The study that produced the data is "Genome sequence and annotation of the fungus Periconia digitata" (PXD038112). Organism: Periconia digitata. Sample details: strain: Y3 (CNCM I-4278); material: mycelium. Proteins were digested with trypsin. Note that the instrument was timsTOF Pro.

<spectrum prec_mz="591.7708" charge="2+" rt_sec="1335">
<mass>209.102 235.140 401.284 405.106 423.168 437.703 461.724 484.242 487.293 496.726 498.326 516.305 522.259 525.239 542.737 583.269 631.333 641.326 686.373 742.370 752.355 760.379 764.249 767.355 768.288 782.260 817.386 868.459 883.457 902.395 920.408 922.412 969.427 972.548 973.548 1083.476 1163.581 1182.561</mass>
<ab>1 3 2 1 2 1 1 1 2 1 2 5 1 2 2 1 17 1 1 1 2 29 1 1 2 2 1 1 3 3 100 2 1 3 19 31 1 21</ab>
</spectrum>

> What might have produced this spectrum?
VYC[+57.0215]EDDILR
Probability: 0.99
Competing matches: none close

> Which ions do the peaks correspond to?
235.140 (a(2)), 401.284 (y(3)), 405.106 (internal-C[+57.0215]ED), 423.168 (b(3)), 516.305 (y(4)), 631.333 (y(5)), 742.370 (y(6)-18), 760.379 (y(6)), 764.249 (b(6)-18), 782.260 (b(6)), 902.395 (y(7)-18), 920.408 (y(7)), 1083.476 (y(8))

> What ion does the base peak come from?
m/z 920.408 is identified as y(7), representing the last 7 residues (CEDDILR), charge 1+.

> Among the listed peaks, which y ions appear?
y3, y4, y5, y6, y7 and y8.